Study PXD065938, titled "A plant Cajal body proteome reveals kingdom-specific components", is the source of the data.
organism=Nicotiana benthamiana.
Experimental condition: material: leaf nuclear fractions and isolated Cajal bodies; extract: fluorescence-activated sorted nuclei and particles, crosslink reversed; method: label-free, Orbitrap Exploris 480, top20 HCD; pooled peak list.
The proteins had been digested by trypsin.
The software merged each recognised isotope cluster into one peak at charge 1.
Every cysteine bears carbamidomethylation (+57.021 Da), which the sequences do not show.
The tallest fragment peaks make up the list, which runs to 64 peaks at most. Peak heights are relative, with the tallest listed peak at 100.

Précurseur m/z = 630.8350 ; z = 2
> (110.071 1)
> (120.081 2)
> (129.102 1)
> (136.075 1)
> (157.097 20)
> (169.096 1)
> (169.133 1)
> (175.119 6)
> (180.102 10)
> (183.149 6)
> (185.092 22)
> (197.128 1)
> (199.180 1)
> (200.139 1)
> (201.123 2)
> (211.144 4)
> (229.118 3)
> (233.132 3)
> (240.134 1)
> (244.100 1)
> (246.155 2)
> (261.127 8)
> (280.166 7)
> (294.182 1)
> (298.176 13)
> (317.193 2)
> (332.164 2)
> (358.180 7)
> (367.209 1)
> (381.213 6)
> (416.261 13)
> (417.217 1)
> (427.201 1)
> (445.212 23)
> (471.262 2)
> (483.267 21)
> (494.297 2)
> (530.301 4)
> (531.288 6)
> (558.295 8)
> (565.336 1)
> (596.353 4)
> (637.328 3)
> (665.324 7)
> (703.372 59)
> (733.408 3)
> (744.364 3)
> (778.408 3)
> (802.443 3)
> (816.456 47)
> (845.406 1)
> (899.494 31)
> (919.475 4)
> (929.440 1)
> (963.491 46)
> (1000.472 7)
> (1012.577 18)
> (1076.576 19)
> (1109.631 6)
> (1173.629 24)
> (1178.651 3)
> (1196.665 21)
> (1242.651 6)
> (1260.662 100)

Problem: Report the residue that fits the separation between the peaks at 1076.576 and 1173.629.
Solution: The difference is 97.053, which corresponds to proline (P), residue mass 97.053.

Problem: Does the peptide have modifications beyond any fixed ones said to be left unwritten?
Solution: Yes. The peptide carries the following: oxidation on M4.

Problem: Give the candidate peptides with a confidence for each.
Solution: SPIM[Oxidation]IATDVAAR (prob. 99%)

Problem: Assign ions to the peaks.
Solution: 157.10 -> a2, 175.12 -> y1, 183.15 -> internal PI-CO, 185.09 -> b2, 211.14 -> internal PI, 233.13 -> internal IM[Oxidation]-CO, 246.16 -> y2, 261.13 -> internal IM[Oxidation], 280.17 -> b3-H2O, 298.18 -> b3, 317.19 -> y3, 332.16 -> internal M[Oxidation]IA, 358.18 -> internal PIM[Oxidation], 381.21 -> b4-CH4SO, 416.26 -> y4, 417.22 -> a4, 427.20 -> b4-H2O, 445.21 -> b4, 471.26 -> internal PIM[Oxidation]I, 494.30 -> b5-CH4SO, 530.30 -> a5, 531.29 -> y5, 558.30 -> b5, 565.34 -> b6-CH4SO, 703.37 -> y7, 816.46 -> y8, 845.41 -> b8, 899.49 -> y9-CH4SO, 963.49 -> y9, 1012.58 -> y10-CH4SO, 1076.58 -> y10, 1109.63 -> y11-CH4SO, 1173.63 -> y11, 1260.66 -> precursor

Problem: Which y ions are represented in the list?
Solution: y1, y2, y3, y4, y5, y7, y8, y9, y10 and y11.

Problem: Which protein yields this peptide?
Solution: RNA helicase (LOC104220302, A0A1U7W487, Nicotiana sylvestris), residues 524 to 535 (shared; other genes: 2).